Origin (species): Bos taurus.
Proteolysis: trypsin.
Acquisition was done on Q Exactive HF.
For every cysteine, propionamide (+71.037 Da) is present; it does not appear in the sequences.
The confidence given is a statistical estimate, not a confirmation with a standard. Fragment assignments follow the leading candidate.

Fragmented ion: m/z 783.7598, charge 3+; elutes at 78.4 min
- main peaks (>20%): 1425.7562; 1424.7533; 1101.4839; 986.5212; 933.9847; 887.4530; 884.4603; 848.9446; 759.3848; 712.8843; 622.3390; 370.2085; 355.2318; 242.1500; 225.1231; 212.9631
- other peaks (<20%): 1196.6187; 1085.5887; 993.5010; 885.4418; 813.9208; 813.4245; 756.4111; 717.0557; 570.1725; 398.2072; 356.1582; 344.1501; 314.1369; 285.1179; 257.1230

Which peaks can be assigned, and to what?
622.3390 y6 | 759.3848 y7 | 887.4530 y8 | 986.5212 y9 | 1085.5887 y10 | 1424.7533 y13 | 712.8843 y13 2+ | 756.4111 y14 2+ | 813.4245 y15 2+ | 848.9446 y16 2+ | 884.4603 y17 2+ | 933.9847 y18 2+ | 242.1500 b2 | 370.2085 b3 | 225.1231 b2-NH3 | 257.1230 int. QQ | 314.1369 int. SPE | 355.2318 int. LVAA | 813.9208 y15 2+ 13C | 1425.7562 y13 13C

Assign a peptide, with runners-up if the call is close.
1. LQQLVAANSPELVVQHSAAAFR (confidence 0.99)

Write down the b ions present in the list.
b2 and b3.